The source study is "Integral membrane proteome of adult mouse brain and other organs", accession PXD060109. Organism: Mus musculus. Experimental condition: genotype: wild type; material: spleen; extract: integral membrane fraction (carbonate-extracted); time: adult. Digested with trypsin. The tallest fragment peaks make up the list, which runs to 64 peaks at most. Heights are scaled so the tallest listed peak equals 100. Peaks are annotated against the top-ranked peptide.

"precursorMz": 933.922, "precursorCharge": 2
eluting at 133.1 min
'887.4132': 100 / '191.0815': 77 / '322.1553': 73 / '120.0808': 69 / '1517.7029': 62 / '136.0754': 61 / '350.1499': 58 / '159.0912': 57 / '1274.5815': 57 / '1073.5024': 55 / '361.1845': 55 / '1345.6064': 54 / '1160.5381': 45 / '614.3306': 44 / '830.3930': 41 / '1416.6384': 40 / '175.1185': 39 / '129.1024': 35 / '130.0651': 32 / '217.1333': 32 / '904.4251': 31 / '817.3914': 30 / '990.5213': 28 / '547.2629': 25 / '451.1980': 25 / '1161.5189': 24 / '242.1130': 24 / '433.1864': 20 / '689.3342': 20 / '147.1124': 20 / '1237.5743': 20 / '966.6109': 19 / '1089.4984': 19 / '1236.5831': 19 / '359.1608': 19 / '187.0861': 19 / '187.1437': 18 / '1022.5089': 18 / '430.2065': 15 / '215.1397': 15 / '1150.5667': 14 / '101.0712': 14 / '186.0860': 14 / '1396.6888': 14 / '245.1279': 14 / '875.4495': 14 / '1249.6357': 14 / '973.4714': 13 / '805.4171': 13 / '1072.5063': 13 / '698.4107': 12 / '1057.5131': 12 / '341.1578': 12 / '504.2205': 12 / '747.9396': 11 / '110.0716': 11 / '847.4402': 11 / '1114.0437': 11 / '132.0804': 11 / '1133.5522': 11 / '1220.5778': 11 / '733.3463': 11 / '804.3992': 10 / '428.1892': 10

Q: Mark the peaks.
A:
y1 +R: 175.1185
y3 +GE: 361.1845
y4 +W: 547.2629
y5 +W: 733.3463
y6 +P: 830.3930
y7 +G: 887.4132
y8 +W: 1073.5024
y9 +S: 1160.5381
y10 +N: 1274.5815
y11 +A: 1345.6064
y12 +A: 1416.6384
y13 +T: 1517.7029
b2 +YW: 350.1499
b3 +T: 451.1980
b3-H2O: 433.1864
b4-H2O: 504.2205
a2: 322.1553
AN internal: 186.0860
WTAA internal: 430.2065
Y immonium: 136.0754
W immonium: 159.0912

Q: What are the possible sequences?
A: {"YWTAANSWGPWWGER": 0.99}
Probably co-isolated: SGPFGQIFRPDNFVFGQSGAGNNWAK [z=3] - y1 147.1124, b3 242.1130, y6 689.3342, y8 817.3914, y9 904.4251, b9 990.5213, y12 1236.5831